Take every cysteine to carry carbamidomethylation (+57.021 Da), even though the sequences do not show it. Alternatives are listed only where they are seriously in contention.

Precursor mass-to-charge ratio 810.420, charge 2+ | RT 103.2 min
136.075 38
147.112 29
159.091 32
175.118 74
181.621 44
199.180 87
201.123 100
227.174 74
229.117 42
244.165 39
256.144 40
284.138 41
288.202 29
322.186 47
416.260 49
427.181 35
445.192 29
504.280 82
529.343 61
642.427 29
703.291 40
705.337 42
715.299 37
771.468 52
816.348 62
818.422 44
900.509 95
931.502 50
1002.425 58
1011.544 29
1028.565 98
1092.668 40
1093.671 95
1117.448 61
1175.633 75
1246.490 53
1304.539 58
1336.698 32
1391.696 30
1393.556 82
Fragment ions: a2+ at 201.12 | y8+ at 1028.57 | y7+ at 900.51 | y9+ at 1175.63 | y1+ at 175.12 | y4+ at 529.34 | y6+ at 771.47 | y3+ at 416.26 | b2+ at 229.12 | b6-NH3+ at 703.29 | b4-H2O+ at 427.18 | y11+ at 1391.70 | y2+ at 288.20 | y8-NH3+ at 1011.54 | b4+ at 445.19 | y5+ at 642.43
Peptide call: DIDTFQEEILQLR
Confidence: very strong
Formula: C71H114N18O25 | Calculated mass: 1618.8203 Da | Backbone bonds with an ion: 10 of 12 | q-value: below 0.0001 | Protein match: GRIP and coiled-coil domain-containing protein 2 (Gcc2, A0A8C2MZJ5) | Position in protein: 240-252 | Species: Cricetulus griseus | Precursor neutral mass: 1618.825 Da
Likely co-fragmented peptide: LLFEDWTYDDFR, charge 2, m/z 810.38; its peaks: b2+ at 227.17 | y2+ at 322.19 | y5+ at 715.30 | y6+ at 816.35 | y7+ at 1002.43 | y8+ at 1117.45 | y9+ at 1246.49 | y10+ at 1393.56

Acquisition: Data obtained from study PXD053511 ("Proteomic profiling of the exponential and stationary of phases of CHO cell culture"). The biological source of the sample is Cricetulus griseus. Sample details: strain: CHO-K1GS (non-antibody producing); material: cell pellet; medium: CD FortiCHO with 4 mM L-glutamine; treatment: cycloheximide before harvest; dose: 100 µg/ml for 5 min; time: 96 h (exponential phase). Proteins were subjected to digestion with trypsin. Run on Orbitrap Eclipse, fragmented with HCD.